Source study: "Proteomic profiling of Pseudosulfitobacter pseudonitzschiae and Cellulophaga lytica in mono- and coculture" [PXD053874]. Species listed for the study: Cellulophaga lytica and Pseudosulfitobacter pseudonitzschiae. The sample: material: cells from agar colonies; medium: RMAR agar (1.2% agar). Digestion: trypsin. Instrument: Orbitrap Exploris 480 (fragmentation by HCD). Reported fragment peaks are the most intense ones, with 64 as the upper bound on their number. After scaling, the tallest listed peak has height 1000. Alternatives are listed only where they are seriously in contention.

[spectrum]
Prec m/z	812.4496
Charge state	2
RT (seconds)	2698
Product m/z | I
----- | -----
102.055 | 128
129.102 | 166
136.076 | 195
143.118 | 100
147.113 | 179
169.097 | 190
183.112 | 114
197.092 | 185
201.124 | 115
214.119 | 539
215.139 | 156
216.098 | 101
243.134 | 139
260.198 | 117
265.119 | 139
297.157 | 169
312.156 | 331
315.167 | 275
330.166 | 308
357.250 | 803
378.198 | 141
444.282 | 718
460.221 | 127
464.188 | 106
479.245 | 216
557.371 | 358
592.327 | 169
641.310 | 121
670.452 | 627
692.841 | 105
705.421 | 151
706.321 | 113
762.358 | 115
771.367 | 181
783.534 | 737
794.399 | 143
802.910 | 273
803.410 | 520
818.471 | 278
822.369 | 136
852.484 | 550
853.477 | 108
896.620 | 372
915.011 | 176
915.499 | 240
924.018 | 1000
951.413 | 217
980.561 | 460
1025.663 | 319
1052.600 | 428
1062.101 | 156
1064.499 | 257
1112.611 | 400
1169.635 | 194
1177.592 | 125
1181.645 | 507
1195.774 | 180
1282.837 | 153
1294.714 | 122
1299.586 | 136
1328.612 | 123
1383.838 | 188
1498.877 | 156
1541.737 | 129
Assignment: LSEIETVFLLTSSGK [secure]
Mods: none
Molecular formula: C73H122N16O25
Backbone bonds with an ion: 10 of 14
Organism: Cellulophaga lytica
Fragment annotation: 102.06 is immonium E, 129.10 is y1-H2O, 147.11 is y1, 183.11 is b2-H2O, 201.12 is b2, 312.16 is b3-H2O, 330.17 is b3, 378.20 is y4, 479.25 is y5, 592.33 is y6, 705.42 is y7, 852.48 is y8, 1052.60 is y10, 1181.65 is y11, 1294.71 is y12
Probably co-isolated: VNTYLPNHDTSGLEILILSPLK [z=3] - 214.12 is b2, 260.20 is y2, 315.17 is b3, 357.25 is y3, 444.28 is y4, 670.45 is y6, 783.53 is y7, 896.62 is y8, 1025.66 is y9, 1195.77 is y11, 1383.84 is y13, 1498.88 is y14